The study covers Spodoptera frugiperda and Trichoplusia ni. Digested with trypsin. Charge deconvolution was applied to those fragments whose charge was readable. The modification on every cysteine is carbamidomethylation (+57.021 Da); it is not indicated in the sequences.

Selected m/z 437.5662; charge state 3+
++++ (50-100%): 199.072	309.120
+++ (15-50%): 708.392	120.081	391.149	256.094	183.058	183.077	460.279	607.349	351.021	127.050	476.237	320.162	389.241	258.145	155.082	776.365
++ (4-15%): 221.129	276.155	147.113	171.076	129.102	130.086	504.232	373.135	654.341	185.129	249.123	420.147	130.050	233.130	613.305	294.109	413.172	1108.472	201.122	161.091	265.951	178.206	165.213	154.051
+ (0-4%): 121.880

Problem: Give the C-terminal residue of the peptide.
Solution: Residue: lysine (K).

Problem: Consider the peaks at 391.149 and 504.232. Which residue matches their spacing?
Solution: The difference is 113.083, which corresponds to leucine or isoleucine (L/I), residue mass 113.084.

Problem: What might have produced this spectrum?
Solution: TSSDIVTFALEK 0.99

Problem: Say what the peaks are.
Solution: 147.11 is y1, 276.16 is y2, 389.24 is y3, 460.28 is y4, 607.35 is y5, 708.39 is y6, 391.15 is b4, 504.23 is b5, 129.10 is y1-H2O, 130.09 is y1-NH3, 258.15 is y2-H2O, 171.08 is b2-H2O, 373.14 is b4-H2O, 161.09 is a2, 476.24 is a5, 320.16 is TFA internal, 120.08 is Imm-F

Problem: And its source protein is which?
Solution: protein disulfide-isomerase (LOC113496778, A0A7E5VUT9, Trichoplusia ni), residues 246 to 257.

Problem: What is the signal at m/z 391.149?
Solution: The signal at m/z 391.149 is annotated b4: the first 4 residues (TSSD), charge 1+.

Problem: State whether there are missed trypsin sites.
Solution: Missed sites: 0.

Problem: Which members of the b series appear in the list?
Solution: b4 and b5.